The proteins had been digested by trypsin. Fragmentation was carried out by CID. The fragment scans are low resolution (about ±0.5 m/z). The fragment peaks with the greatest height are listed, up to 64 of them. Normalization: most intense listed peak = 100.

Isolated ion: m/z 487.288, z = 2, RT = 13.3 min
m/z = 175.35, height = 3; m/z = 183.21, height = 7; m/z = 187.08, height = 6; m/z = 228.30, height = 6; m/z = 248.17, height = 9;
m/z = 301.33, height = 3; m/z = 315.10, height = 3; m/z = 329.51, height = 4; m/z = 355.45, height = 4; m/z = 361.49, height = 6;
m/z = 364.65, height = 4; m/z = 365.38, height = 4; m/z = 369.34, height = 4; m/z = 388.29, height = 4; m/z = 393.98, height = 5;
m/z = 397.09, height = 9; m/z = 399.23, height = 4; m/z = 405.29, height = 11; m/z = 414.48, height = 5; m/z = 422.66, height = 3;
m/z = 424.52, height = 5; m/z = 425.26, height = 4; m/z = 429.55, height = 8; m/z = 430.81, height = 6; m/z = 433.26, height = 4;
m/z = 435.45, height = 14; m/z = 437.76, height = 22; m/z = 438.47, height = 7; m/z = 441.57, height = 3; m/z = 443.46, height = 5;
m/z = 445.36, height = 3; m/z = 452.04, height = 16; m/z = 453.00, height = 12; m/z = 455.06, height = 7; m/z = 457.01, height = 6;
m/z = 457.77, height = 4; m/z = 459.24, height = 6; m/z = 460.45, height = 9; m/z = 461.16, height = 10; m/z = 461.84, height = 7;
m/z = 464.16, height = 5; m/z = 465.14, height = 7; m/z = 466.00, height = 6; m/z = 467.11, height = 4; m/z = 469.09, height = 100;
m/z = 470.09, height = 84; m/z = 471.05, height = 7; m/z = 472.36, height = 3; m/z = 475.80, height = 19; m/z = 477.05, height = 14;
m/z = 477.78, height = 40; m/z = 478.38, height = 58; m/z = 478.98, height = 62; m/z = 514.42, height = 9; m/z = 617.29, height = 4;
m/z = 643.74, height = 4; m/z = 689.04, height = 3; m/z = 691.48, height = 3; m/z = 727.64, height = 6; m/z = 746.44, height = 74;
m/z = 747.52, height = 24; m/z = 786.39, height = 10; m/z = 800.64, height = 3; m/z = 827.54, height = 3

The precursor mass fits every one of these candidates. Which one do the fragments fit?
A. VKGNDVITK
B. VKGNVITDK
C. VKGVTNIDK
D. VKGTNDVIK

Candidate A. Looking at matched b and y ions, we get 11 for A, 8 for B, 6 for C and 6 for D.

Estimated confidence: almost certain, 99%
Fragment assignments:
  746.44 y7
  478.38 parent-H2O++
  747.52 y7 M+1
  437.76 y8++
  248.17 y2
  460.45 y4
  514.42 b5
  361.49 y3
  228.30 b2
  399.23 b4
  827.54 b8